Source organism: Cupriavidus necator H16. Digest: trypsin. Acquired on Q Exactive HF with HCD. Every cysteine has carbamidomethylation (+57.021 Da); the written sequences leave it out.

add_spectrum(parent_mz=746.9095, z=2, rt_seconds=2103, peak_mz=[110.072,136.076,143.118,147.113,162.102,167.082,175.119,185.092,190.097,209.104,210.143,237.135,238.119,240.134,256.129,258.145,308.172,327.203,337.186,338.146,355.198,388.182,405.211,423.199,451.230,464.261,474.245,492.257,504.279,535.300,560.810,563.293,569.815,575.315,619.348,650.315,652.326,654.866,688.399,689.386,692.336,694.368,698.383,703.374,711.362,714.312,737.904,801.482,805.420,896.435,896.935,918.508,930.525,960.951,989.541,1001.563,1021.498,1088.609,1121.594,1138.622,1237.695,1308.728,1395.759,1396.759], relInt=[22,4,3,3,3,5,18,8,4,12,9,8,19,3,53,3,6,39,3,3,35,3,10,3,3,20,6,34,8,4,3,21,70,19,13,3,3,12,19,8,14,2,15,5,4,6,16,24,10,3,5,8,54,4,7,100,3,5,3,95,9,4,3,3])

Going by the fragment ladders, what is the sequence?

With a charge of 2+, the precursor at m/z 746.9095 amounts to 1491.804 Da as a neutral molecule.

y series, C-terminal end first, starting from the mass of water plus a proton (19.018):
y1 175.119: +156.101 = R
y3 405.211: +230.092 = a gap, perhaps E + T, or M + V
y4 504.279: +99.068 = V
y5 575.315: +71.036 = A
y6 688.399: +113.084 = L/I
y7 801.482: +113.083 = L/I
y8 930.525: +129.043 = E
y9 1001.563: +71.038 = A
y10 1138.622: +137.059 = H
y11 1237.695: +99.073 = V
y12 1308.728: +71.033 = A
y13 1395.759: +87.031 = S
End of the y ladder to MH+: 97.05 = P

b series, read from the N-terminus, starting from a proton (1.007):
b2 185.092: +184.085 = a gap, perhaps P + S
b3 256.129: +71.037 = A
b4 355.198: +99.069 = V
b5 492.257: +137.059 = H
b6 563.293: +71.036 = A
b7 692.336: +129.043 = E
b8 805.420: +113.084 = L/I
b9 918.508: +113.088 = L/I
b10 989.541: +71.033 = A
b11 1088.609: +99.068 = V
Difference between MH+ less water and the last b ion: 386.19 = residues left unassigned

These steps get as far as PSAVHAELLAV{230.092}R, leaving the gaps open. Any L could be I.

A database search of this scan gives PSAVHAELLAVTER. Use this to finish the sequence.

TE accounts for the 230.092 gap (calc. 230.090).
Its calculated mass is 1491.805 Da, and the precursor gives 1491.804.

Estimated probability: 99%
Explained peaks:
mz,ion
110.072,imm(H)
167.082,b2-18
175.119,y1
185.092,b2
209.104,int HA
237.135,int VH
238.119,b3-18
240.134,int SAV-18
256.129,b3
258.145,int SAV
308.172,int AVH
327.203,a4
337.186,b4-18
338.146,int HAE
355.198,b4
388.182,y3-17
405.211,y3
451.230,int HAEL
464.261,a5
474.245,b5-18
492.257,b5
504.279,y4
535.300,a6
560.810,y10-18^2+
563.293,b6
569.815,y10^2+
575.315,y5
619.348,y11^2+
654.866,y12^2+
688.399,y6
692.336,b7
698.383,y13^2+
737.904,parent-18^2+
801.482,y7
805.420,b8
918.508,b9
930.525,y8
989.541,b10
1001.563,y9
1088.609,b11
1121.594,y10-17
1138.622,y10
1237.695,y11
1308.728,y12
1395.759,y13
1396.759,y13 isotope